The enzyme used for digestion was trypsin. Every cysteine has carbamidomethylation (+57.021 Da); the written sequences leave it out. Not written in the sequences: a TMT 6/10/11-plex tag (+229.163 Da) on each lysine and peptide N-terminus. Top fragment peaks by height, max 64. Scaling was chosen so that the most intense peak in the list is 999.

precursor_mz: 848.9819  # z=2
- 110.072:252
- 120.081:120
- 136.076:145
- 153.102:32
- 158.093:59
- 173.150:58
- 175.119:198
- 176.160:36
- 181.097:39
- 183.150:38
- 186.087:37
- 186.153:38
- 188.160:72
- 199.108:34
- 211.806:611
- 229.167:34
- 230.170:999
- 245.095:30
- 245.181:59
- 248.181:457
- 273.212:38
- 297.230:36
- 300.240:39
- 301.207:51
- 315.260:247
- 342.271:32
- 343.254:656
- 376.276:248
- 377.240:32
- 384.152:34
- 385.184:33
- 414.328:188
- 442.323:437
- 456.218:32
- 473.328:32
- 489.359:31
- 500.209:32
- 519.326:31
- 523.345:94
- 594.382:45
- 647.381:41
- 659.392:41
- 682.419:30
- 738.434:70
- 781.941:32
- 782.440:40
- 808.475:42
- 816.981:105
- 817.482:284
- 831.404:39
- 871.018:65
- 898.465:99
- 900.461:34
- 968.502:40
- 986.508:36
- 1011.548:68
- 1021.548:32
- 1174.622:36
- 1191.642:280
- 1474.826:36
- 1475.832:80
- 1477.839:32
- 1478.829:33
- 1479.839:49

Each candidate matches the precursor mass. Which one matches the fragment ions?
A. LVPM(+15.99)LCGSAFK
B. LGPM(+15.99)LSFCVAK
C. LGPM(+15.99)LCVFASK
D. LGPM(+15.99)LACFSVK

Final answer: A, LVPM(+15.99)LCGSAFK. Matched ions (b and y): 9 for A, 2 for B, 2 for C and 2 for D.

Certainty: very strong, 99%
Assigned peaks:
mz,ion
230.170,whole tag
343.254,b1
442.323,b2
1191.642,y9-CH4SO
376.276,y1
315.260,a1
414.328,a2
120.081,Imm-F
816.981,prec-CH4SO++
898.465,y6
523.345,y2
738.434,y5
1011.548,y7
594.382,y3
1174.622,b9